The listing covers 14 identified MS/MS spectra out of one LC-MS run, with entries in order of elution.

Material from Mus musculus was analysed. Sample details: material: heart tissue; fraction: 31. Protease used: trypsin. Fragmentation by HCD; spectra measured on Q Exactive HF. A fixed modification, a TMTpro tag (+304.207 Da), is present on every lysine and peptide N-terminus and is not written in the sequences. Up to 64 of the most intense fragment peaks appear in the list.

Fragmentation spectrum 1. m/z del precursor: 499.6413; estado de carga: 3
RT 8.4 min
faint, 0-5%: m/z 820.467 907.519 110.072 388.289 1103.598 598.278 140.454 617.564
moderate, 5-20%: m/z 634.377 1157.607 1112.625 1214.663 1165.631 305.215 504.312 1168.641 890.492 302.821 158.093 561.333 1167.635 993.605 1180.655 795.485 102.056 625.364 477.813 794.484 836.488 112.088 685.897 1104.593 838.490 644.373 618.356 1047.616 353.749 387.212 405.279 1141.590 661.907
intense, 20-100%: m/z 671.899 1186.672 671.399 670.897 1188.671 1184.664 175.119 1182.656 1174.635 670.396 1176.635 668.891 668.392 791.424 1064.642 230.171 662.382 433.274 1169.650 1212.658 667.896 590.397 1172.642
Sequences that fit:
1. QAGTEVKR - confident
Elemental formula: C52[13C]14H115N15[15N]4O19
Mass error: +3.5 ppm
Explained intensity: 22%
Ions assigned: y1 175.119, y3++ 353.749, y6 993.605, y7 1064.642, b1 433.274, b2 504.312, b3 561.333, b4 662.382, b5 791.424, b6 890.492, b7++ 661.907, y1-NH3 158.093, y2-NH3 590.397, y7-NH3 1047.616, b4-H2O 644.373, a1 405.279, imm E 102.056, imm R-NH3 112.088, whole tag 305.215

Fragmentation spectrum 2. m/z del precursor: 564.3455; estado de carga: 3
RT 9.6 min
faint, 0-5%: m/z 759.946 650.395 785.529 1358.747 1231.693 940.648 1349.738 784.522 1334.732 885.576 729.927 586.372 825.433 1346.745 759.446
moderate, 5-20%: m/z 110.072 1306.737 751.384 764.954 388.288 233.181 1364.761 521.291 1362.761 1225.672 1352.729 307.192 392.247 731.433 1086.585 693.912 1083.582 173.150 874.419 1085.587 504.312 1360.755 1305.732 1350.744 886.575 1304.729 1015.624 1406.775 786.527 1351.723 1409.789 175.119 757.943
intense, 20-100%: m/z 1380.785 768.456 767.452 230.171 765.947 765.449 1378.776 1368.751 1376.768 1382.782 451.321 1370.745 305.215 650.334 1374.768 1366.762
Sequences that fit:
1. SEETGKK - fairly confident
Elemental formula: C55[13C]21H130N12[15N]6O23
Mass error: +3.8 ppm
Explained intensity: 12%
Ions assigned: y1 451.321, y3 940.648, y6++ 650.395, b1 392.247, b2 521.291, b3 650.334, b4 751.384, whole tag 305.215

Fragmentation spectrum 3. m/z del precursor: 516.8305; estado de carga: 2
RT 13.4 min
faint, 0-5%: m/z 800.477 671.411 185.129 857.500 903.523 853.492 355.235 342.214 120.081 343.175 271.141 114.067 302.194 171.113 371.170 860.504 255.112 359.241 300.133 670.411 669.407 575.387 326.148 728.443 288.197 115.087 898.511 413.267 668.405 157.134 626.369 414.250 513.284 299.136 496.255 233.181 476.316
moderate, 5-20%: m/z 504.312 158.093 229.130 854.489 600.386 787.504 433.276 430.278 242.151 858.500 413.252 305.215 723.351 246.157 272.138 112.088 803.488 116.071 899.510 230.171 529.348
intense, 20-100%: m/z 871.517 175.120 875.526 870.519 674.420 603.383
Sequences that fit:
1. QAVALAR - confident
Elemental formula: C39[13C]7H82N12[15N]2O12
Mass error: +5.1 ppm
Explained intensity: 42%
Ions assigned: y1 175.120, y2 246.157, y3 359.241, y4 430.278, y5 529.348, y6 600.386, b1 433.276, b2 504.312, b3 603.383, b4 674.420, b5 787.504, y1-NH3 158.093, y2-NH3 229.130, y3-NH3 342.214, y4-NH3 413.252, a2 476.316, a3 575.387, int. AVA 242.151, int. AVAL 355.235, imm R-NH3 112.088, whole tag 305.215

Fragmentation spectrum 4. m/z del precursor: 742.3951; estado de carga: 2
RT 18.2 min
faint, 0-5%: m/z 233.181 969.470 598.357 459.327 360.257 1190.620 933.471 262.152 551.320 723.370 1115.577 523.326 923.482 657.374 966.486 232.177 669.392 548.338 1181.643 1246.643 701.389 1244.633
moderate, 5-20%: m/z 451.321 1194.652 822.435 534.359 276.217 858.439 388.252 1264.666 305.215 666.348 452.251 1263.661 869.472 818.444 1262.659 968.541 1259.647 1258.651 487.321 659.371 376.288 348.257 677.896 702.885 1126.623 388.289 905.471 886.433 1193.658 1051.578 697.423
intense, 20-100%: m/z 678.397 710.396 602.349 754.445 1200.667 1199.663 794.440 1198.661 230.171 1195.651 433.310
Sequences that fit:
1. M(+15.99)VDGYM(+15.99)K - fairly confident
Elemental formula: C52[13C]14H108N10[15N]4O19S2
Mass error: +3.3 ppm
Explained intensity: 42%
Ions assigned: y1 451.321, y2 598.357, y4 818.444, y5 933.471, b1 452.251, b2 551.320, b3 666.348, b4 723.370, b5 886.433, y1-H2O 433.310, y2-CH4SO 534.359, y3-CH4SO 697.423, y4-CH4SO 754.445, y5-CH4SO 869.472, y6-CH4SO 968.541, b2-CH4SO 487.321, b3-CH4SO 602.349, b4-CH4SO 659.371, b5-CH4SO 822.435, b6-CH4SO 969.470, a2 523.326, a5 858.439, prec-CH4SO++ 710.396, whole tag 305.215

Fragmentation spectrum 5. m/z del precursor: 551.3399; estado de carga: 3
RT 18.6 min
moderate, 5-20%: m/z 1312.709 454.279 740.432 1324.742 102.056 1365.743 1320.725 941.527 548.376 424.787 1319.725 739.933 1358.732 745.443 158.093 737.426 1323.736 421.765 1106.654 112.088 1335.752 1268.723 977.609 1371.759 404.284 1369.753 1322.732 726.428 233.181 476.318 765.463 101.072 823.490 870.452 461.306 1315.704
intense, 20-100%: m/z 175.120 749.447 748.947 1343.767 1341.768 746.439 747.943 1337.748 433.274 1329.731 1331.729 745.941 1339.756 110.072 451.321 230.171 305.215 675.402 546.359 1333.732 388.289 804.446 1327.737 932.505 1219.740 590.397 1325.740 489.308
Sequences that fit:
1. QIEEQIKR - confident
Elemental formula: C60[13C]14H128N16[15N]4O21
Mass error: +3.9 ppm
Explained intensity: 25%
Ions assigned: y1 175.120, y4++ 424.787, y5 977.609, y5++ 489.308, y6 1106.654, y7 1219.740, b1 433.274, b2 546.359, b3 675.402, b4 804.446, b5 932.505, y1-NH3 158.093, y2-NH3 590.397, imm Q 101.072, imm E 102.056, imm R-NH3 112.088, whole tag 305.215

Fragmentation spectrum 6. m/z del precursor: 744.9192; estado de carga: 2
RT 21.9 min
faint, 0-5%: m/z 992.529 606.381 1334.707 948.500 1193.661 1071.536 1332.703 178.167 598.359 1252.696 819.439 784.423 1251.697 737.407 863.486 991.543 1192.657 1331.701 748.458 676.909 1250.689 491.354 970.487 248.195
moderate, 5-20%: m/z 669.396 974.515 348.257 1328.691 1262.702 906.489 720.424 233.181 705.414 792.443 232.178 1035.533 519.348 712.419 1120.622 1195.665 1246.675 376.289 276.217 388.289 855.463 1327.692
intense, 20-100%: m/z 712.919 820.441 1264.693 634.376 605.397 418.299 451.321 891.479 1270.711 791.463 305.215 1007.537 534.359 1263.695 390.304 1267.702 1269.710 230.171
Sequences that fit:
1. LTDADAM(+15.99)K - confident
Elemental formula: C51[13C]14H111N11[15N]4O21S
Mass error: +5.9 ppm
Explained intensity: 62%
Ions assigned: y1 451.321, y2 598.359, y3 669.396, y4 784.423, y5 855.463, y6 970.487, y7 1071.536, b1 418.299, b2 519.348, b3 634.376, b4 705.414, b5 820.441, b6 891.479, y2-CH4SO 534.359, y3-CH4SO 605.397, y4-CH4SO 720.424, y5-CH4SO 791.463, y6-CH4SO 906.489, y7-CH4SO 1007.537, b7-CH4SO 974.515, a1 390.304, a2 491.354, a3 606.381, a5 792.443, a6 863.486, prec-CH4SO++ 712.919, whole tag 305.215

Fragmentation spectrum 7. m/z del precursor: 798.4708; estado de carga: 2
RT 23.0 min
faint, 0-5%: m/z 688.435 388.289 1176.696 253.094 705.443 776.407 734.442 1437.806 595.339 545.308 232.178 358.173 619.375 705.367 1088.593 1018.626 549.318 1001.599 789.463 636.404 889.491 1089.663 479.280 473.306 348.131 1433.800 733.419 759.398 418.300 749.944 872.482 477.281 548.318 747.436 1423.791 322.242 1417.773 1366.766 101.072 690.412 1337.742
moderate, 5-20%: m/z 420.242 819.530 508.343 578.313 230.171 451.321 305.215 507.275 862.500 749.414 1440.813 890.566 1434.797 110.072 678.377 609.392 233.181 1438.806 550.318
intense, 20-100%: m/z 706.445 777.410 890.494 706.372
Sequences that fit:
1. DSAQALPTGK - confident
Elemental formula: C57[13C]14H120N14[15N]4O22
Mass error: +5.9 ppm
Explained intensity: 78%
Ions assigned: y1 451.321, y2 508.343, y3 609.392, y4 706.445, y5 819.530, y6 890.566, y7 1018.626, y8 1089.663, y9 1176.696, b1 420.242, b2 507.275, b3 578.313, b4 706.372, b5 777.410, b6 890.494, b8 1088.593, y4-H2O 688.435, y7-NH3 1001.599, b5-H2O 759.398, b6-H2O 872.482, a2 479.280, a3 550.318, a4 678.377, a5 749.414, a6 862.500, prec-H2O++ 789.463, int. SAQA 358.173, imm Q 101.072, whole tag 305.215

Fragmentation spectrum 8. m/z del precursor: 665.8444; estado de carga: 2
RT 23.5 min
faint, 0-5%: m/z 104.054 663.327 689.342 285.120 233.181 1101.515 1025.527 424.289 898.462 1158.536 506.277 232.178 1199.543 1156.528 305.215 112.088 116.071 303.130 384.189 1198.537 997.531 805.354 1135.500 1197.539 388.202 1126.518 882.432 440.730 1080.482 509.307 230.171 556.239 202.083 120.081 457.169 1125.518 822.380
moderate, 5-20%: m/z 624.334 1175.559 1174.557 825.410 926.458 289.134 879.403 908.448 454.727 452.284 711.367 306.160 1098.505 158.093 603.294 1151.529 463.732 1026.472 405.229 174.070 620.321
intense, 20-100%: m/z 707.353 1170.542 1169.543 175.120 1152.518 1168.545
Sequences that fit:
1. FGDSNTVMR - confident
Elemental formula: C50[13C]7H92N14[15N]2O18S
Mass error: +5.3 ppm
Explained intensity: 47%
Ions assigned: y1 175.120, y2 306.160, y3 405.229, y4 506.277, y5 620.321, y6 707.353, y7 822.380, y8 879.403, b1 452.284, b2 509.307, b3 624.334, b4 711.367, b5 825.410, b6 926.458, b7 1025.527, y1-NH3 158.093, y2-NH3 289.134, y3-NH3 388.202, y5-NH3 603.294, y6-H2O 689.342, y7-NH3 805.354, b6-H2O 908.448, a1 424.289, a6 898.462, a7 997.531, int. SN 202.083, int. SNT-H2O 285.120, int. SNT 303.130, imm M 104.054, imm R-NH3 112.088, imm F 120.081, whole tag 305.215

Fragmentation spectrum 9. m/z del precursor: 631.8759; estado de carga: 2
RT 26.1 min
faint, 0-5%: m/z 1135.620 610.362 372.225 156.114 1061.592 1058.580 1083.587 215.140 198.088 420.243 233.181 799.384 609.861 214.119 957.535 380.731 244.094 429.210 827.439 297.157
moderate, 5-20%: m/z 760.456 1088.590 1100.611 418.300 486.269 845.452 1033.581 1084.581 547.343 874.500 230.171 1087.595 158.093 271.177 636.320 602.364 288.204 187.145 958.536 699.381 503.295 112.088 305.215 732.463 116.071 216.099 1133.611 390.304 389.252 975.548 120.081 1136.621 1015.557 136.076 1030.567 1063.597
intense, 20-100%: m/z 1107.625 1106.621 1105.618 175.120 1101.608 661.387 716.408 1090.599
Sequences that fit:
1. LENVNTLR - confident
Elemental formula: C48[13C]7H96N14[15N]2O17
Mass error: +4.6 ppm
Explained intensity: 37%
Ions assigned: y1 175.120, y2 288.204, y3 389.252, y4 503.295, y5 602.364, y6 716.408, y7 845.452, b1 418.300, b2 547.343, b3 661.387, b4 760.456, b5 874.500, b6 975.548, y1-NH3 158.093, y2-NH3 271.177, y3-NH3 372.225, y4-NH3 486.269, y6-NH3 699.381, y7-H2O 827.439, b6-H2O 957.535, a1 390.304, a4 732.463, int. NVNT 429.210, imm R-NH3 112.088, whole tag 305.215

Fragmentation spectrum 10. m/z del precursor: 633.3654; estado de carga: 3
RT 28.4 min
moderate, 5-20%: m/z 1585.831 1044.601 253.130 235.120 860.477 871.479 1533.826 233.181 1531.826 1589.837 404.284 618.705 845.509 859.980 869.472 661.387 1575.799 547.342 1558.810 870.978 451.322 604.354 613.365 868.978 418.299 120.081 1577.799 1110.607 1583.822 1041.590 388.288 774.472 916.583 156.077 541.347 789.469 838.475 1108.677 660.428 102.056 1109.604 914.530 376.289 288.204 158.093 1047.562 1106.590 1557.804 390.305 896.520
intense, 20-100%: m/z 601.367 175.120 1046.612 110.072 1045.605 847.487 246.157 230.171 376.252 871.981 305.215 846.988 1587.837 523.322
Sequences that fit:
1. LELEENQMKR - fairly confident
Elemental formula: C69[13C]14H142N18[15N]4O25S
Mass error: +8.2 ppm
Explained intensity: 15%
Ions assigned: y1 175.120, y6 1109.604, b1 418.299, b2 547.342, b3 660.428, b4 789.469, y1-NH3 158.093, a1 390.305, imm E 102.056, whole tag 305.215, y6 isotope 1110.607

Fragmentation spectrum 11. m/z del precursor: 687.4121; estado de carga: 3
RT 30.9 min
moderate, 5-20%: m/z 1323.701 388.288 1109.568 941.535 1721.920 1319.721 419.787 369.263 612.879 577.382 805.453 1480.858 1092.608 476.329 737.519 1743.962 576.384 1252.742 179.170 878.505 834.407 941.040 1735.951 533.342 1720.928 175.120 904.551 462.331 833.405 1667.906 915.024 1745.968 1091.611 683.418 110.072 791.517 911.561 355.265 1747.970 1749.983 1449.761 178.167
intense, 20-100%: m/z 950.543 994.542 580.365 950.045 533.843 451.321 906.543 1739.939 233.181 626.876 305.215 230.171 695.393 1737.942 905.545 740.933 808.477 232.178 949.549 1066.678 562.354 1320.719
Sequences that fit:
1. KTLDGELDEK - confident
Elemental formula: C72[13C]21H157N15[15N]6O29
Mass error: +7.9 ppm
Explained intensity: 43%
Ions assigned: y1 451.321, y2 580.365, y3 695.393, y4 808.477, y6 994.542, y7 1109.568, y9 1323.701, b1 737.519, b1++ 369.263, b2++ 419.787, b3++ 476.329, b4 1066.678, b4++ 533.843, b5++ 562.354, b6 1252.742, b6++ 626.876, b7++ 683.418, b8 1480.858, b8++ 740.933, b9++ 805.453, whole tag 305.215

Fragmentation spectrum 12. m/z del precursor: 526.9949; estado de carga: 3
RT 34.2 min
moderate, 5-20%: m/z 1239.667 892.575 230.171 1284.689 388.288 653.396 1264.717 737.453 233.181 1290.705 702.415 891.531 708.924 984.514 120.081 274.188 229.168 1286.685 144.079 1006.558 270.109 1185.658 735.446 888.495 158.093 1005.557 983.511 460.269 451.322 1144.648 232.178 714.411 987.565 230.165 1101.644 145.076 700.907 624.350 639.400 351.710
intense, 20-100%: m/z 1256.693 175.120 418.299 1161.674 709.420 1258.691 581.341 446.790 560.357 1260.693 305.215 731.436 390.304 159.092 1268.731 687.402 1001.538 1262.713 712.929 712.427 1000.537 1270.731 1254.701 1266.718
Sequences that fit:
1. LPGDKWVR - confident
Elemental formula: C61[13C]14H121N15[15N]4O17
Mass error: +5.7 ppm
Explained intensity: 43%
Ions assigned: y1 175.120, y2 274.188, y3 460.269, y4 892.575, y4++ 446.790, y7 1161.674, y7++ 581.341, b1 418.299, b4 687.402, b5++ 560.357, b6++ 653.396, y1-NH3 158.093, y7-NH3 1144.648, a1 390.304, int. PGD 270.109, int. PGDK 702.415, int. PGDKW 888.495, int. PGDKWV 987.565, imm W 159.092, whole tag 305.215

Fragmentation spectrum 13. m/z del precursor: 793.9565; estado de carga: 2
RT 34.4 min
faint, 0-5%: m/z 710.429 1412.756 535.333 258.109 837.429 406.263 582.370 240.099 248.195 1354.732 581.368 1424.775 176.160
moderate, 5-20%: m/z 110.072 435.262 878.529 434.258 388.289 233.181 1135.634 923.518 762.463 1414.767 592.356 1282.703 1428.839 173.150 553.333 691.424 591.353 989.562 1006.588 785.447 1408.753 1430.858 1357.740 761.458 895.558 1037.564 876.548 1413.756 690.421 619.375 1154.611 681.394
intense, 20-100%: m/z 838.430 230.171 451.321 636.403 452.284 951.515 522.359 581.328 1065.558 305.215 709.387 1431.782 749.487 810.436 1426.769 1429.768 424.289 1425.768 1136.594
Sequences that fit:
1. FEQEINAK - confident
Elemental formula: C59[13C]14H117N13[15N]4O21
Mass error: +1.5 ppm
Explained intensity: 63%
Ions assigned: y1 451.321, y2 522.359, y3 636.403, y4 749.487, y5 878.529, y6 1006.588, y7 1135.634, b1 452.284, b2 581.328, b3 709.387, b4 838.430, b5 951.515, b6 1065.558, b7 1136.594, y3-NH3 619.375, y6-NH3 989.562, a1 424.289, a2 553.333, a3 681.394, a4 810.436, a5 923.518, a6 1037.564, prec-NH3++ 785.447, int. EQ-H2O 240.099, int. EQ 258.109, whole tag 305.215

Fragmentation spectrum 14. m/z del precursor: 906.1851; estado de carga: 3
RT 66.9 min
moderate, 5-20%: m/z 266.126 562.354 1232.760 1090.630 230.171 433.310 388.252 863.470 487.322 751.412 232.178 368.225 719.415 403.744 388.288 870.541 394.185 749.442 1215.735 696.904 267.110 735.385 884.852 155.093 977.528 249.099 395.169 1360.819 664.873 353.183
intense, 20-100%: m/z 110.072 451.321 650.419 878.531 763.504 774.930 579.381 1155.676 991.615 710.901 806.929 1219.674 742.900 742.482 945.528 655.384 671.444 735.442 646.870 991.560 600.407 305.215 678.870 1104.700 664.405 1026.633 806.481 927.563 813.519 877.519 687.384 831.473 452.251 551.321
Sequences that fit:
1. M(+15.99)VLAAAGGVEHQQLLDLAQK - confident
Elemental formula: C107[13C]14H204N28[15N]4O35S
Mass error: +3.5 ppm
Explained intensity: 76%
Ions assigned: y1 451.321, y2 579.381, y3 650.419, y4 763.504, y5 878.531, y6 991.615, y7 1104.700, y8 1232.760, y9 1360.819, y10++ 749.442, b1 452.251, b2 551.321, b3 664.405, b4 735.442, b5 806.481, b6 877.519, b8 991.560, b9 1090.630, b10 1219.674, b11++ 678.870, b12++ 742.900, b13++ 806.929, b14++ 863.470, b16++ 977.528, y1-H2O 433.310, y2-NH3 562.354, y8-NH3 1215.735, b2-CH4SO 487.322, b3-CH4SO 600.407, b4-CH4SO 671.444, b5-CH4SO 742.482, b6-CH4SO 813.519, b7-CH4SO 870.541, b8-CH4SO 927.563, b9-CH4SO 1026.633, b10-CH4SO 1155.676, prec-CH4SO+++ 884.852, int. EH-H2O 249.099, int. HQ 266.126, int. EH 267.110, int. HQQ 394.185, int. EHQ 395.169, imm H 110.072, whole tag 305.215